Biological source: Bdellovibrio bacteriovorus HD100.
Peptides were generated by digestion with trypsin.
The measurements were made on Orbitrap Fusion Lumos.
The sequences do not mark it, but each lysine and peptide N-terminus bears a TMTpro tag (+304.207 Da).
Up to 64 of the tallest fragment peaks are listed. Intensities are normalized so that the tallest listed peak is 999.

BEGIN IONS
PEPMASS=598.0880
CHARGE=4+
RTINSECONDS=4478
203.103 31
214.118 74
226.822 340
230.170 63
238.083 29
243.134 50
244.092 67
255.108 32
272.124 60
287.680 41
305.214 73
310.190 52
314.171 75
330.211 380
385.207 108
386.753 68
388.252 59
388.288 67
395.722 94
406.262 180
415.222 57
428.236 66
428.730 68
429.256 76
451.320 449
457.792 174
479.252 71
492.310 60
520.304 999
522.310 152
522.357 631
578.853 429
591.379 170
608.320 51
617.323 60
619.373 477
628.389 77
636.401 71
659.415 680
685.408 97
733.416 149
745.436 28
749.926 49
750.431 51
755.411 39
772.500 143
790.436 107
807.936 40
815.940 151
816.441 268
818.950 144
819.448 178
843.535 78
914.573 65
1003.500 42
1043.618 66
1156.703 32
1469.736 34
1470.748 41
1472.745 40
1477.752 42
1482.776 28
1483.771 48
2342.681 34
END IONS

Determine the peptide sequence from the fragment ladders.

The precursor is at m/z 598.0880, its charge is 4+, and its neutral mass is 2388.323 Da.

The y ladder begins at 19.018 (water plus a proton) and is read from the C-terminus:
y1 451.320: +432.302 = K(+304.21)
y2 522.357: +71.037 = A
y3 659.415: +137.058 = H
y4 772.500: +113.085 = L/I
y5 843.535: +71.035 = A
y6 914.573: +71.038 = A
y7 1043.618: +129.045 = E
y8 1156.703: +113.085 = L/I
Step from the last y ion to MH+: 1232.63 = an unread stretch

b ions, from the N-terminus, starting at a proton (1.007):
b1 406.262: +405.255 = T with the terminal +304.21
b2 520.304: +114.042 = N
b3 619.373: +99.069 = V
b4 733.416: +114.043 = N
b5 790.436: +57.020 = G

Across the two ladders, b 790.436 to the complement of y 1156.703: 443.20 = an unread stretch

Together the steps give TNVNG[443.20 Da]LEAALHAK, with each open stretch written as its mass. I and L are not distinguished.

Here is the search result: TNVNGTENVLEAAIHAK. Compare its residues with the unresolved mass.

Gap 443.20 -> TENV (443.202)
Peptide mass: 2388.326 Da (calculated).

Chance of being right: 0.99
Peak identities:
- internal NV, 214.12
- internal LE, 243.13
- internal EN, 244.09
- internal EAA, 272.12
- intact tag, 305.21
- internal LEA, 314.17
- y3++, 330.21
- internal LEAA, 385.21
- y4++, 386.75
- b1, 406.26
- y1, 451.32
- y6++, 457.79
- a2, 492.31
- b2, 520.30
- y7++, 522.31
- y2, 522.36
- y8++, 578.85
- a3, 591.38
- b3, 619.37
- y9++, 628.39
- y3, 659.42
- y10++, 685.41
- b4, 733.42
- y11++, 749.93
- y11++ isotope, 750.43
- y4, 772.50
- b5, 790.44
- y5, 843.54
- y6, 914.57
- b7-NH3, 1003.50
- y7, 1043.62
- y8, 1156.70